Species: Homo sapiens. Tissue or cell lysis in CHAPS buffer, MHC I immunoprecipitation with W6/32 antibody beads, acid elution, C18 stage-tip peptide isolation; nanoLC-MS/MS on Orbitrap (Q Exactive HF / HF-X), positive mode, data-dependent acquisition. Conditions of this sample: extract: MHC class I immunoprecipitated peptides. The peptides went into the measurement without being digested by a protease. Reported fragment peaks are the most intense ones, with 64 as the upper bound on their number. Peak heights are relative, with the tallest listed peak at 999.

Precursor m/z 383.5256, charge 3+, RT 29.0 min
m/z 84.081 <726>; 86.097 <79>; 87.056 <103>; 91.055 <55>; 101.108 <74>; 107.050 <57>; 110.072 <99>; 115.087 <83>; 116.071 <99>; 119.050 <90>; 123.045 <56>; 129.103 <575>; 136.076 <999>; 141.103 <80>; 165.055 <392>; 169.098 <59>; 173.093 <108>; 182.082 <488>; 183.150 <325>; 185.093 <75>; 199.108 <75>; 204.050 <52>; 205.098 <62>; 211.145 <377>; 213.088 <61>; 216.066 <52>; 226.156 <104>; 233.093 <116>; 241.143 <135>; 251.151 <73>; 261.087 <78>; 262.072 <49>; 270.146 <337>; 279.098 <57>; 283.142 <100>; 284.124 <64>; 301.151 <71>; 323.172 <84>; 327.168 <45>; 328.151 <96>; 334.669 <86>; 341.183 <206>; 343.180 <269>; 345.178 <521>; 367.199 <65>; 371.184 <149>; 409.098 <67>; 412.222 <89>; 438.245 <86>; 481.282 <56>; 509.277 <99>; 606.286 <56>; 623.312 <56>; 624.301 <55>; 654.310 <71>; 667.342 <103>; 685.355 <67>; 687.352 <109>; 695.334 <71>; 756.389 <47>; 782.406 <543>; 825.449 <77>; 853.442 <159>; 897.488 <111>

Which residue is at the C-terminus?
Tyrosine [Y].

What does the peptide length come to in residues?
It contains 10 residues.

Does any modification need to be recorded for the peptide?
No, none.

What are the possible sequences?
KTDPKDPANY
Confidence in the match: 99%

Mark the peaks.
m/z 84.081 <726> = imm K-NH3; 86.097 <79> = none; 87.056 <103> = imm N; 91.055 <55> = none; 101.108 <74> = a1; 107.050 <57> = none; 110.072 <99> = none; 115.087 <83> = none; 116.071 <99> = none; 119.050 <90> = none; 123.045 <56> = none; 129.103 <575> = none; 136.076 <999> = imm Y; 141.103 <80> = none; 165.055 <392> = none; 169.098 <59> = none; 173.093 <108> = b3++; 182.082 <488> = y1; 183.150 <325> = none; 185.093 <75> = none; 199.108 <75> = none; 204.050 <52> = none; 205.098 <62> = none; 211.145 <377> = none; 213.088 <61> = none; 216.066 <52> = none; 226.156 <104> = none; 233.093 <116> = none; 241.143 <135> = none; 251.151 <73> = none; 261.087 <78> = none; 262.072 <49> = none; 270.146 <337> = none; 279.098 <57> = y2-NH3; 283.142 <100> = int PAN; 284.124 <64> = int DPA; 301.151 <71> = none; 323.172 <84> = none; 327.168 <45> = b3-H2O; 328.151 <96> = b3-NH3; 334.669 <86> = b6-NH3++; 341.183 <206> = int DPK; 343.180 <269> = b6++; 345.178 <521> = b3; 367.199 <65> = none; 371.184 <149> = none; 409.098 <67> = none; 412.222 <89> = int KDPA; 438.245 <86> = none; 481.282 <56> = none; 509.277 <99> = int PKDPA; 606.286 <56> = none; 623.312 <56> = int PKDPAN; 624.301 <55> = none; 654.310 <71> = none; 667.342 <103> = b6-H2O; 685.355 <67> = b6; 687.352 <109> = none; 695.334 <71> = none; 756.389 <47> = none; 782.406 <543> = b7; 825.449 <77> = a8; 853.442 <159> = b8; 897.488 <111> = none

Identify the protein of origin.
Ubiquitin carboxyl-terminal hydrolase 7 (USP7, Q93009), residues 439 to 448.

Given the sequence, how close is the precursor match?
Computed m/z 383.5243, giving +3.5 ppm error.

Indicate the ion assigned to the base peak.
m/z: 136.076 | Ion: imm Y | Description: the immonium ion of tyrosine

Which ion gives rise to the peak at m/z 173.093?
m/z 173.093 is assigned as b3++, that is, the first 3 residues (KTD), charge 2+.